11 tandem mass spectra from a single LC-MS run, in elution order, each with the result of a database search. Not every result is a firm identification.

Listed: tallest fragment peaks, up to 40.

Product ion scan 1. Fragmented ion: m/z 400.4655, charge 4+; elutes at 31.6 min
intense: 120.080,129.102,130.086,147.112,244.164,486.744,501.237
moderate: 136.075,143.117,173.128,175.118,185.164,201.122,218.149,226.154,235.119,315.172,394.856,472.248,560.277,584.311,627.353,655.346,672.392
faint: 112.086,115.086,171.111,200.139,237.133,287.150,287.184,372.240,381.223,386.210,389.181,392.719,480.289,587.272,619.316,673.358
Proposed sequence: RGTAN[Deamidated]SRIN[Deamidated]FVHPK, 98%
Assigned peaks:
y1 147.112
y2 244.164
y3 381.223
y4 480.289
y5 627.353
b3 315.172
b4 386.210
b5 501.237
b9^2 486.744
b10^2 560.277
y1-H2O 129.102
y1-NH3 130.086
y2-H2O 226.154
a3 287.184
int(HP) 235.119
int(VH) 237.133
int(N[Deamidated]SRI) 472.248
immonium R-NH3 112.086
immonium F 120.080

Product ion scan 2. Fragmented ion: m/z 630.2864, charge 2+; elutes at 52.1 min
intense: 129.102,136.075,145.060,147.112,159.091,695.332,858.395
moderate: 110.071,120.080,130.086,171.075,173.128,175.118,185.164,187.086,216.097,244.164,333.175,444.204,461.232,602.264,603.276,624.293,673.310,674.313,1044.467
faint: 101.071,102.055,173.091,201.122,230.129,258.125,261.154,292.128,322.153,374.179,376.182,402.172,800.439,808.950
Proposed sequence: SGAWYAYNGE[Methyl]K, 50%; alternatively something else, 50%
Assigned peaks:
y1 147.112
y4 461.232
y5 624.293
y6 695.332
y7 858.395
y8 1044.467
b2 145.060
b3 216.097
b4 402.172
y1-H2O 129.102
y1-NH3 130.086
y4-NH3 444.204
a4 374.179
int(AW-CO) 230.129
int(AW) 258.125
immonium Y 136.075
immonium W 159.091

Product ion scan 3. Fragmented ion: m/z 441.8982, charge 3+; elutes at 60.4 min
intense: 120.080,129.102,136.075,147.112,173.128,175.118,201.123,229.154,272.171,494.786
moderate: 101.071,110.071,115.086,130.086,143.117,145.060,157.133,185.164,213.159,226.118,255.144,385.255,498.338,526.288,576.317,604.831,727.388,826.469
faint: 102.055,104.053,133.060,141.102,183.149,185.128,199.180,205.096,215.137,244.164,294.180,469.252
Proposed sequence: N[Deamidated]GYGRNYLLPR, 98%
Assigned peaks:
y1 175.118
y2 272.171
y3 385.255
y4 498.338
y8^2 494.786
y9^2 576.317
y10^2 604.831
y2-NH3 255.144
a2 145.060
immonium Y 136.075

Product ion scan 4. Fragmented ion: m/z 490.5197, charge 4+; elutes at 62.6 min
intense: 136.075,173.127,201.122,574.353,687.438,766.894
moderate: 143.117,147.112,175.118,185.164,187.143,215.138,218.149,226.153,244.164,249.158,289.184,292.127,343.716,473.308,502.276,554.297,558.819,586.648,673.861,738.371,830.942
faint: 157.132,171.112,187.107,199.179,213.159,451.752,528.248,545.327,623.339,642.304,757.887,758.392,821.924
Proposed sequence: VTPKGETELTSEERLLR as its M+1 isotope, 99%
Assigned peaks:
y1 175.118
y5^2 343.716
y7^2 451.752
y8^2 502.276
y9^2 558.819
y10^2 623.339
y11^2 673.861
y13^2 766.894
y14^2 830.942
y14^3 554.297
y15^3 586.648
b2 201.122
y13-H2O^2 757.887
a2 173.127
int(LT-CO) 187.143
int(LT) 215.138
int(PK) 226.153
int(PKGETE) 642.304
y13-H2O^2+i 758.392

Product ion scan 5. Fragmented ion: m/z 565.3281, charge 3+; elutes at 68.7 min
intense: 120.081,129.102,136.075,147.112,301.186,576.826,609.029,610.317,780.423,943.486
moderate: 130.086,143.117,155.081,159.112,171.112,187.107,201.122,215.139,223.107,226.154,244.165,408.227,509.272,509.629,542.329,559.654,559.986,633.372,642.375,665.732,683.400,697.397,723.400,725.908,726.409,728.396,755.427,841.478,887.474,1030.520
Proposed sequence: R[Methyl]AGQEIAIIADLQGPK, 25%; alternatively RAGQE[Methyl]IAIIADLQGPK, 15%; alternatively something else, 60%
Too few site-determining ions to place the modification firmly.
Assigned peaks under the best match:
y1 147.112
y2 244.165
y3 301.186
y5 542.329
y7 728.396
y8 841.478
b11^2 576.826
b12^2 633.372
b13^2 697.397
b14^2 725.908
y1-H2O 129.102
y1-NH3 130.086
y2-H2O 226.154
precursor-NH3^3 559.654
precursor-NH3^3+i 559.986
b14^2+i 726.409

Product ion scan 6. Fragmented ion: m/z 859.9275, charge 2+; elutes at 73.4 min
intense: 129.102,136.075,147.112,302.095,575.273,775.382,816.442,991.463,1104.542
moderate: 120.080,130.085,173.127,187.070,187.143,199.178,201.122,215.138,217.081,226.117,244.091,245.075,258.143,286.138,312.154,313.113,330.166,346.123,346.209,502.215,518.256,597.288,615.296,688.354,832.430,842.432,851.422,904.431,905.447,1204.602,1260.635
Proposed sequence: LTN[Deamidated]EGVLSESIGGDQAK, 99%
Assigned peaks:
y1 147.112
y3 346.209
y5 518.256
y6 575.273
y7 688.354
y8 775.382
y9 904.431
y10 991.463
y11 1104.542
y13 1260.635
b2 215.138
b3 330.166
b6 615.296
y1-H2O 129.102
y1-NH3 130.085
y2-NH3 201.122
b3-H2O 312.154
b6-H2O 597.288
a2 187.143
int(EG) 187.070
int(TN[Deamidated]) 217.081
int(DQ) 244.091
int(N[Deamidated]E) 245.075
int(SIG) 258.143
int(EGV) 286.138
int(N[Deamidated]EG) 302.095
int(TN[Deamidated]E) 346.123

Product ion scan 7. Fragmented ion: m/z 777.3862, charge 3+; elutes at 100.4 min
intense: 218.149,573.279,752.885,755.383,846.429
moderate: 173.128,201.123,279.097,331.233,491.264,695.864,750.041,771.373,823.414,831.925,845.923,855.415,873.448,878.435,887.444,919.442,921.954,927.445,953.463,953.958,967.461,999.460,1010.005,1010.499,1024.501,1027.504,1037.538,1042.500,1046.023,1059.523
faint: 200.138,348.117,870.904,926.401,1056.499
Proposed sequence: RLGMDGYRGISLANWM[Oxidation]C[Carbamidomethyl]LAK as its M+2 isotope, 90%
Assigned peaks:
y2 218.149
y3 331.233
y4 491.264
y15^2 878.435
b5 573.279
b13^2 695.864
b14^2 752.885
b15^2 845.923
b16^2 919.442
b17^2 999.460
y2-H2O 200.138
y2-NH3 201.123
y15-CH4SO^2 846.429
precursor-CH4SO^3 755.383

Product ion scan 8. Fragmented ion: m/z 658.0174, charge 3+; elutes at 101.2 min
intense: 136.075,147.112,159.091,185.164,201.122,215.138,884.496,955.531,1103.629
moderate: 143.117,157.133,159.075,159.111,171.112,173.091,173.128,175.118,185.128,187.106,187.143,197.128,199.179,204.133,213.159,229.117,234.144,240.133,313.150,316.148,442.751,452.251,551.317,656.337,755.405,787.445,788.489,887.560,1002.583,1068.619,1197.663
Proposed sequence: ASWTAASVELAPHVVAFSK as its M+1 isotope, 99%
Assigned peaks:
y1 147.112
y2 234.144
y4 452.251
y5 551.317
y7 787.445
y8 884.496
y8^2 442.751
y9 955.531
y10 1068.619
y11 1197.663
b2 159.075
int(SVE) 316.148
immonium W 159.091

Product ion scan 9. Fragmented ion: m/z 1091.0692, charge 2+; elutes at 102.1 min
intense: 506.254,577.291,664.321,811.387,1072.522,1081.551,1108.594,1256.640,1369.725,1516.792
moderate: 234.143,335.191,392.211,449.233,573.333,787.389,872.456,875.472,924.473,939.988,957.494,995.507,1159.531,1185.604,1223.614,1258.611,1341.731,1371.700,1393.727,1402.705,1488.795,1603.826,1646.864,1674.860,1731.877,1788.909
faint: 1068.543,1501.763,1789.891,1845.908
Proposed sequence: ATEESLRGIDIALFSAGGGTSK as its M+1 isotope, 99%
Assigned peaks:
y2 234.143
y3 335.191
y4 392.211
y5 449.233
y6 506.254
y7 577.291
y8 664.321
y9 811.387
y10 924.473
y11 995.507
y12 1108.594
y13 1223.614
y15 1393.727
y18^2 875.472
y19^2 939.988
b7 787.389
b9 957.494
b10 1072.522
b11 1185.604
b12 1256.640
b13 1369.725
b14 1516.792
b15 1603.826
b16 1674.860
b17 1731.877
b18 1788.909
b19 1845.908
a13 1341.731
a14 1488.795
a16 1646.864
precursor-H2O^2 1081.551

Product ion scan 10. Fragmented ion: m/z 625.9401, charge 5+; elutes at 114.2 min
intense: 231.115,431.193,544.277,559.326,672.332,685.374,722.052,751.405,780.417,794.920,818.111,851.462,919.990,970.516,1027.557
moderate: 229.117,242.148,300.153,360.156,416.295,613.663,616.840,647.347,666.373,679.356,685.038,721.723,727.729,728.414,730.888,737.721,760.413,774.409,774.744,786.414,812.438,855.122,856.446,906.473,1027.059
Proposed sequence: MVEALQLSAQLTHLQEVDMTRIAELRK as its M+2 isotope, 98%
Assigned peaks:
y3 416.295
y9^2 559.326
y10^2 616.840
y11^2 666.373
y12^2 730.888
y13^2 794.920
y14^2 851.462
y15^2 919.990
y15^3 613.663
y16^2 970.516
y16^3 647.347
y17^2 1027.059
y17^3 685.038
y18^3 727.729
y19^3 751.405
y20^3 780.417
y21^3 818.111
b2 231.115
b3 360.156
b4 431.193
b5 544.277
b6 672.332
y13-NH3^2 786.414
int(VE) 229.117
int(LQ) 242.148
int(VEA) 300.153
y17^3+i 685.374
y17^2+i 1027.557

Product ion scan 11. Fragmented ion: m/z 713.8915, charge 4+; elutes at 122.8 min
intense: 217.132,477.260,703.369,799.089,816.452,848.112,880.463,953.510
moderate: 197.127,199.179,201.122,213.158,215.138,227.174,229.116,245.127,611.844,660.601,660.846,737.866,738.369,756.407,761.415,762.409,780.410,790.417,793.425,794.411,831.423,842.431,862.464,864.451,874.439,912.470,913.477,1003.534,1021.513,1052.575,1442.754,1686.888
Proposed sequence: LVPFGAFVRVEDGIEGLVHISELAQR as its M+1 isotope, 40%; alternatively something else, 60%
Assigned peaks:
y6 703.369
y7 816.452
y8 953.510
y8^2 477.260
y9 1052.575
y11^2 611.844
y14^2 761.415
y20^3 756.407
y22^3 799.089
y23^3 848.112
y24^3 880.463
y24^4 660.601
y25^3 913.477
b2 213.158
b16 1686.888
y16-H2O^2 874.439
int(VP) 197.127
int(IS) 201.122
int(PF-CO) 217.132
int(VE) 229.116
int(PF) 245.127
y24^4+i 660.846

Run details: Calculus (<10 mg) decalcified with EDTA (Tryps-IN protocol); EDTA supernatant and washed pellet fractions digested with trypsin and Lys-C, C18 StageTip cleanup; LC-MS/MS on Orbitrap Q Exactive Plus. The sample: organism: Homo sapiens; material: dental calculus (archaeological). Digestion: trypsin. Mass spectrometer Q Exactive Plus, fragmentation HCD.